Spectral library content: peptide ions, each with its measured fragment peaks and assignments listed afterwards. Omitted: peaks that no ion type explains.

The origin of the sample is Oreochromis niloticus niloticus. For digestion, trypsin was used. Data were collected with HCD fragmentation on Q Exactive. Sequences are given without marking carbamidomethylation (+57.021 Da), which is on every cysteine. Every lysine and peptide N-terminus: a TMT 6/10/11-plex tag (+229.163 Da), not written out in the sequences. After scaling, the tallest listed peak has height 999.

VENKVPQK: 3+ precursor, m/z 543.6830
* (101.07, 31) (immonium Q)
* (102.06, 81) (immonium E)
* (230.17, 999) (whole tag)
* (301.20, 50) (y3++)
* (301.24, 127) (a1)
* (329.24, 143) (b1)
* (376.28, 317) (y1)
* (430.29, 24) (a2)
* (458.28, 106) (b2)
* (465.30, 342) (b4++)
* (487.31, 24) (y2-NH3)
* (504.34, 78) (y2)
* (514.83, 375) (b5++)
* (529.36, 36) (y5++)
* (537.68, 17) (precursor-H2O+++)
* (538.01, 74) (precursor-NH3+++)
* (571.38, 17) (internal-NKV)
* (572.33, 49) (b3)
* (586.38, 86) (y6++)
* (601.39, 810) (y3)
* (627.39, 52) (b7++)
* (641.90, 15) (y7-H2O++)
* (650.90, 133) (y7++)
* (901.59, 22) (a4)
* (929.58, 45) (b4)
* (1000.66, 19) (a5)
* (1028.65, 41) (b5)
Chance of being right: 0.99

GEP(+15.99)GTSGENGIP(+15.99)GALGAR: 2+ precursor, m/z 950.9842
* (112.09, 57) (immonium R-NH3)
* (143.08, 13) (internal-P(+15.99)G-CO)
* (157.11, 39) (y1-H2O)
* (158.09, 84) (y1-NH3)
* (171.08, 96) (internal-P(+15.99)G)
* (175.12, 342) (y1)
* (229.13, 31) (y2-NH3)
* (230.17, 424) (whole tag)
* (242.11, 195) (internal-P(+15.99)GA)
* (246.16, 41) (y2)
* (259.20, 75) (a1)
* (272.12, 23) (internal-P(+15.99)GT)
* (286.15, 70) (y3-NH3)
* (287.19, 228) (b1)
* (303.18, 90) (y3)
* (355.20, 80) (internal-IP(+15.99)GA)
* (388.24, 473) (a2)
* (399.24, 56) (y4-NH3)
* (412.22, 42) (internal-P(+15.99)GALG)
* (416.24, 999) (b2)
* (416.26, 56) (y4)
* (483.26, 55) (internal-P(+15.99)GALGA)
* (487.30, 25) (y5)
* (529.28, 51) (b3)
* (544.32, 24) (y6)
* (545.22, 27) (internal-P(+15.99)GTSGE)
* (586.30, 64) (b4)
* (640.34, 205) (y7-NH3)
* (657.37, 592) (y7)
* (659.36, 74) (a5)
* (669.34, 32) (b5-H2O)
* (687.35, 112) (b5)
* (743.37, 81) (y16++)
* (770.45, 36) (y8)
* (774.39, 42) (b6)
* (827.48, 99) (y9)
* (831.41, 47) (b7)
* (924.49, 47) (y10-NH3)
* (932.45, 38) (a8)
* (941.52, 176) (y10)
* (941.98, 258) (precursor-H2O++)
* (960.45, 121) (b8)
* (1070.56, 14) (y11)
* (1074.49, 64) (b9)
* (1103.52, 13) (a10)
* (1113.50, 25) (b10-H2O)
* (1127.58, 80) (y12)
* (1131.51, 250) (b10)
* (1214.61, 121) (y13)
* (1216.60, 161) (a11)
* (1244.60, 309) (b11)
* (1315.66, 26) (y14)
* (1372.68, 28) (y15)
* (1414.66, 22) (b13)
* (1468.71, 41) (y16-NH3)
* (1598.78, 24) (b15)
* (1614.77, 45) (y17)
Chance of being right: 0.90

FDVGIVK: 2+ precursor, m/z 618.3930
* (120.08, 198) (immonium F)
* (171.11, 15) (internal-GI)
* (230.17, 999) (whole tag)
* (272.12, 22) (internal-DVG)
* (349.24, 90) (a1)
* (376.28, 598) (y1)
* (377.24, 179) (b1)
* (385.21, 20) (internal-DVGI)
* (475.35, 288) (y2)
* (492.27, 673) (b2)
* (563.34, 36) (a3)
* (588.43, 49) (y3)
* (591.33, 113) (b3)
* (609.39, 23) (precursor-H2O++)
* (609.89, 30) (precursor-H2O++ 13C)
* (645.45, 251) (y4)
* (648.36, 187) (b4)
* (733.45, 65) (a5)
* (744.52, 263) (y5)
* (761.44, 225) (b5)
* (859.55, 128) (y6)
* (860.51, 116) (b6)
Chance of being right: 0.99

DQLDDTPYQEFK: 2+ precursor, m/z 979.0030
* (120.08, 46) (immonium F)
* (230.17, 999) (whole tag)
* (345.20, 518) (b1)
* (376.28, 568) (y1)
* (445.26, 69) (a2)
* (473.26, 416) (b2)
* (523.34, 311) (y2)
* (586.34, 157) (b3)
* (634.38, 58) (y3-H2O)
* (652.39, 147) (y3)
* (701.37, 339) (b4)
* (780.45, 68) (y4)
* (816.40, 726) (b5)
* (899.43, 39) (b6-H2O)
* (917.44, 306) (b6)
* (970.49, 105) (precursor-NH3++)
* (1040.57, 333) (y6)
* (1141.61, 201) (y7)
* (1256.63, 181) (y8)
* (1305.61, 43) (b9)
* (1434.66, 40) (b10)
* (1484.75, 55) (y10)
Chance of being right: 0.99